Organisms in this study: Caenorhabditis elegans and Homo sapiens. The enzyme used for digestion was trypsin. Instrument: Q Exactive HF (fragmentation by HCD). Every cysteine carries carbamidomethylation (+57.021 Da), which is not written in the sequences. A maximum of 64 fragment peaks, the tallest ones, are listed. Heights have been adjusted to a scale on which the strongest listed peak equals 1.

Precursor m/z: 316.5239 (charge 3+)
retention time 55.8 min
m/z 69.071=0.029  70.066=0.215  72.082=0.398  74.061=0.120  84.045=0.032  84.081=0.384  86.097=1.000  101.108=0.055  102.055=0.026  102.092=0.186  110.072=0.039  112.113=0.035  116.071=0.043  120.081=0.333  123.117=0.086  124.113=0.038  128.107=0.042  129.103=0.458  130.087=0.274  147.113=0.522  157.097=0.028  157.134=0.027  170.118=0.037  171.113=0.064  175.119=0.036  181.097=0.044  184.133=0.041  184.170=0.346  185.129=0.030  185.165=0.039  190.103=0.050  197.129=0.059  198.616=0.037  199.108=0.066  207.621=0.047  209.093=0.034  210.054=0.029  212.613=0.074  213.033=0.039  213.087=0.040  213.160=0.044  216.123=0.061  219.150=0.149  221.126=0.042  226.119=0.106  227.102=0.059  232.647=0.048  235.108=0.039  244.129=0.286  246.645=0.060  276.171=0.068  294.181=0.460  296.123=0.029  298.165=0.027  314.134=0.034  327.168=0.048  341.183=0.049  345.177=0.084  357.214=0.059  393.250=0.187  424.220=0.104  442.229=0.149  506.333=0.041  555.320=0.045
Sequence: KDPTLVFK
Assignment confidence: high, 99%
Molecular formula: C45H74N10O12 | Monoisotopic mass: 946.5488 Da | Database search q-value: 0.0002 | Source protein: Moesin/ezrin/radixin homolog 1 (erm-1, G5EGU8)
Annotation: immonium P = 70.066, immonium V = 72.082, y1++ = 74.061, immonium K-NH3 = 84.081, immonium L/I = 86.097, a1+ = 101.108, immonium F = 120.081, y1-H2O+ = 129.103, y1-NH3+ = 130.087, y1+ = 147.113, internal PT-CO = 171.113, internal PT-H2O = 181.097, internal LV-CO = 185.165, y3++ = 197.129, internal PT = 199.108, b4-H2O++ = 212.613, internal DP = 213.087, internal LV = 213.160, b2-H2O+ = 226.119, b2-NH3+ = 227.102, b2+ = 244.129, y2-H2O+ = 276.171, y2+ = 294.181, internal DPT-H2O = 296.123, internal DPT = 314.134, b3+ = 341.183, y3+ = 393.250, b4-H2O+ = 424.220, b4+ = 442.229, y4+ = 506.333, b5+ = 555.320